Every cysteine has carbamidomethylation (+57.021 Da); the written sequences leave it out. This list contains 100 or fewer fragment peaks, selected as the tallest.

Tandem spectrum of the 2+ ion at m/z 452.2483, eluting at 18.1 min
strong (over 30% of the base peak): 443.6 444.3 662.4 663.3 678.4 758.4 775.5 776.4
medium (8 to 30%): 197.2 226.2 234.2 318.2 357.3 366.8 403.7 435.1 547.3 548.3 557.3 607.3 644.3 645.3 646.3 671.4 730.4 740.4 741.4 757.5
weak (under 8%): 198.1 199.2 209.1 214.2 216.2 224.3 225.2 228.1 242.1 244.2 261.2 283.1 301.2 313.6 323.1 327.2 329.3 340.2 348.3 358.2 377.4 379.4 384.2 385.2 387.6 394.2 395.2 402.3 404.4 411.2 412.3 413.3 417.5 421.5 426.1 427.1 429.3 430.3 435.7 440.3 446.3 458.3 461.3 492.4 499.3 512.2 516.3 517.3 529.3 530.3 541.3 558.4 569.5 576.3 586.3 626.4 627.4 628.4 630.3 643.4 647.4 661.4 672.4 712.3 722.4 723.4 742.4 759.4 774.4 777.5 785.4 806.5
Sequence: KIDTQGNK
Confidence: confident
Could also be: n/a
Modifications: none
Elemental formula: C37H66N12O14
Precursor error: -0.1 ppm
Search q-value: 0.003
Neutral mass: 902.482 Da
Order not fixed by the main ion series: none
Identified fragments: 214.2 = a2; 225.2 = b2-17; 244.2 = y2-17; 261.2 = y2; 301.2 = y3-17; 318.2 = y3; 329.3 = a3; 340.2 = b3-17; 357.3 = b3; 429.3 = y4-17; 443.6 = precursor-18(2+); 446.3 = y4; 458.3 = b4; 529.3 = y5-18; 547.3 = y5; 548.3 = y5+i; 586.3 = b5; 626.4 = b6-17; 627.4 = b6-17+i; 643.4 = b6; 644.3 = y6-18; 645.3 = y6-17; 662.4 = y6; 663.3 = y6+i; 740.4 = b7-17; 757.5 = b7; 758.4 = y7-17; 759.4 = y7-17+i; 775.5 = y7; 776.4 = y7+i

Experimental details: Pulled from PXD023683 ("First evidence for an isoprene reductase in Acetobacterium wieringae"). Experimental condition: organism: enrichment culture (Acetobacterium wieringae and Comamonas sp.); material: cells; medium: H2/bicarbonate minimal medium; treatment: isoprene; time: 10 days. Proteins were digested with trypsin. The mass spectrometer used was Orbitrap Fusion Lumos, with HCD as the fragmentation method. Low-resolution MS/MS; allow 0.5 m/z on fragment masses.